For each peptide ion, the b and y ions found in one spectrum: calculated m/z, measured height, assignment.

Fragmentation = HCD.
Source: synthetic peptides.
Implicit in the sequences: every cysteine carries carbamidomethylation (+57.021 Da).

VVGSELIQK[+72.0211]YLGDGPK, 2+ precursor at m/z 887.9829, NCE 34
1077.557 10000 "y9"
301.187 7661 "y3"
949.499 6973 "y8"
1190.642 6929 "y10"
473.235 6465 "y5"
749.383 6182 "y7"
586.320 5454 "y6"
1576.822 3987 "y14"
1303.726 3687 "y11"
199.144 3582 "b2"
256.166 1664 "b3"
1432.768 1499 "y12"
585.324 1390 "b6"
416.214 1273 "y4"
147.113 1190 "y1"
244.166 1024 "y2"
1519.800 693 "y13"
472.240 526 "b5"
698.408 481 "b7"
343.198 408 "b4"

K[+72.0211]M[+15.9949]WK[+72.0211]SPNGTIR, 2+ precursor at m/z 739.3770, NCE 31
744.400 10000 "y7"
1130.595 9409 "y9"
175.119 8296 "y1"
348.159 7471 "b2"
657.368 4722 "y6"
944.516 4597 "y8"
288.203 4084 "y2"
534.238 2742 "b3"
446.272 1068 "y4"
329.188 963 "y6++"
565.801 762 "y9++"
639.319 637 "y10++"
652.321 511 "b10++"
411.197 501 "b5++"
1277.631 328 "y10"
1190.551 309 "b9"
1032.482 190 "b7"
389.251 146 "y3"
1089.503 92 "b8"

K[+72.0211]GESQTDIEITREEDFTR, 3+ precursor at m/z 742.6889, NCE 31
1013.472 10000 "y17++"
258.145 9888 "b2"
812.894 8965 "y13++"
920.440 8623 "y15++"
984.961 6880 "y16++"
387.187 6392 "b3"
423.235 5244 "y3"
175.119 4910 "y1"
704.857 3796 "y11++"
876.924 3357 "y14++"
583.794 2311 "y9++"
975.950 2264 "b16++"
762.370 2100 "y12++"
602.278 1198 "b5"
648.315 1121 "y10++"
474.219 1109 "b4"
538.262 1102 "y4"
952.448 681 "y7"
818.353 616 "b7"
527.252 459 "y8++"
902.416 437 "b15++"
703.326 286 "b6"
796.347 198 "y6"
1173.563 85 "b10"
1295.623 67 "y10"
1166.580 60 "y9"

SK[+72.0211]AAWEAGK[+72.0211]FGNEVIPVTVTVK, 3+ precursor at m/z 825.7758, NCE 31
743.466 10000 "y7"
856.550 4978 "y8"
288.155 4551 "b2"
359.193 2910 "b3"
955.619 2898 "y9"
430.230 2590 "b4"
616.309 1952 "b5"
1255.726 1742 "y12"
347.229 1644 "y3"
547.345 1385 "y5"
372.237 1332 "y7++"
246.181 1199 "y2"
1084.661 1170 "y10"
745.352 1077 "b6"
873.410 1031 "b8"
147.113 1030 "y1"
1402.794 952 "y13"
1073.526 859 "b9"
446.297 674 "y4"
646.413 578 "y6"
1277.616 372 "b11"
915.457 364 "b16++"
1198.704 347 "y11"
810.389 339 "b14++"
866.931 300 "b15++"
760.854 250 "b13++"
639.312 151 "b11++"
1602.910 124 "y14"
1730.969 118 "y16"
1659.932 61 "y15"

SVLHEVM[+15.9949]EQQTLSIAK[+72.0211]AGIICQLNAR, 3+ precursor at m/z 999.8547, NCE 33
1044.562 10000 "y9"
1029.062 9727 "y18++"
1069.498 8896 "b9"
175.119 7988 "y1"
665.362 7808 "b6"
693.880 7808 "y12++"
566.293 7217 "b5"
649.806 7178 "b11++"
360.199 6997 "y3"
812.397 6963 "b7"
1197.557 6641 "b10"
941.440 6567 "b8"
601.342 6411 "y5"
473.283 4497 "y4"
437.251 4111 "b4"
1682.842 3721 "b15"
599.282 3713 "b10++"
1411.689 3625 "b12"
246.156 3188 "y2"
1298.604 2957 "b11"
535.253 2485 "b9++"
1498.721 2037 "b13"
187.108 1444 "b2"
749.864 1282 "b13++"
1611.805 1213 "b14"
471.223 1080 "b8++"
406.702 659 "b7++"
437.732 538 "y7++"

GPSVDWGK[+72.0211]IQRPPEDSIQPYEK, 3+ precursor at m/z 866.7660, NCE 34
536.271 10000 "y4"
979.005 3860 "y16++"
242.114 3789 "b3"
1072.045 3606 "y17++"
1129.558 3413 "y18++"
155.081 2366 "b2"
276.155 2109 "y2"
147.113 2068 "y1"
1302.621 1803 "y11"
864.446 1177 "y7"
1222.608 1121 "y20++"
793.894 1052 "y13++"
850.436 932 "y14++"
729.865 800 "y12++"
950.494 762 "y15++"
456.209 746 "b5"
439.219 648 "y3"
664.330 647 "y5"
1179.092 538 "y19++"
341.182 512 "b4"
1296.670 457 "b11"
1393.722 382 "b12"
1205.568 321 "y10"
642.288 284 "b6"

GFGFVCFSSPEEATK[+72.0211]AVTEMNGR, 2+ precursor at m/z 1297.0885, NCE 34
1604.758 10000 "y14"
707.314 7583 "y6"
877.420 5884 "y8"
262.119 5767 "b3"
477.224 4167 "y4"
205.097 3633 "b2"
1249.620 3628 "y11"
1178.583 3516 "y10"
1778.823 3511 "y16"
806.383 3486 "y7"
1691.791 3271 "y15"
1077.536 2776 "y9"
1378.663 2532 "y12"
606.266 2334 "y5"
409.187 2164 "b4"
175.119 2158 "y1"
346.183 1852 "y3"
232.140 1365 "y2"
1925.891 1301 "y17"
508.255 950 "b5"
1507.706 696 "y13"

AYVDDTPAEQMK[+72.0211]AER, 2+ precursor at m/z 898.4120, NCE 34
1131.546 10000 "y9"
235.108 3306 "b2"
1462.648 2235 "y12"
1232.594 1663 "y10"
1347.621 1229 "y11"
834.414 1198 "y6"
963.456 1033 "y7"
175.119 974 "y1"
1034.494 939 "y8"
566.277 914 "y9++"
375.199 777 "y3"
706.355 765 "y5"
575.315 650 "y4"
1561.716 584 "y13"
334.176 376 "b3"
304.162 297 "y2"
665.278 255 "b6"
449.203 208 "b4"
564.230 199 "b5"
616.801 154 "y10++"

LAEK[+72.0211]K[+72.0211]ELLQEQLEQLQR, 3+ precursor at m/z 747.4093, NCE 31
175.119 10000 "y1"
544.320 6177 "y4"
1043.548 5264 "y8"
914.505 5161 "y7"
303.178 5142 "y2"
673.363 4260 "y5"
714.403 4094 "b5"
956.530 3843 "b7"
514.287 3135 "b4"
727.891 2778 "b11++"
1069.614 2245 "b8"
1284.691 1927 "y10"
416.262 1434 "y3"
786.447 1355 "y6"
1171.607 894 "y9"
337.185 846 "y5++"
1197.672 654 "b9"
185.128 318 "b2"
599.340 259 "b9++"

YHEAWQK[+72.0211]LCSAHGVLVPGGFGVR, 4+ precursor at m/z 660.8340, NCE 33
689.373 10000 "y7"
345.190 8940 "y7++"
592.320 5981 "y6"
301.130 2673 "b2"
430.172 1614 "b3"
535.299 1536 "y5"
501.209 1151 "b4"
175.119 881 "y1"
815.347 818 "b6"
1015.463 753 "b7"
687.289 715 "b5"
331.209 573 "y3"
820.867 528 "b13++"
1128.547 515 "b8"
1057.615 506 "y11"
508.235 451 "b7++"
901.525 387 "y9"
478.277 364 "y4"
788.441 334 "y8"
1082.026 197 "b19++"
344.148 145 "b5++"
597.841 101 "y12++"
1194.674 98 "y12"
564.777 98 "b8++"
1000.594 90 "y10"
274.187 88 "y2"
756.891 69 "y15++"

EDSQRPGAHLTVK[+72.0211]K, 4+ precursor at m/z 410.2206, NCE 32
465.269 10000 "y12+++"
347.229 8535 "y2"
147.113 6133 "y1"
393.572 6006 "y10+++"
547.345 5361 "y4"
511.803 5020 "y9++"
503.611 4678 "y13+++"
660.429 3606 "y5"
436.258 3123 "y11+++"
399.248 3115 "y6++"
463.277 3010 "y8++"
446.297 2244 "y3"
341.538 2053 "y9+++"
421.194 842 "b8++"
330.718 801 "y5++"
245.077 468 "b2"
434.766 390 "y7++"
589.854 205 "y10++"
770.343 202 "b7"
925.547 160 "y8"
841.380 79 "b8"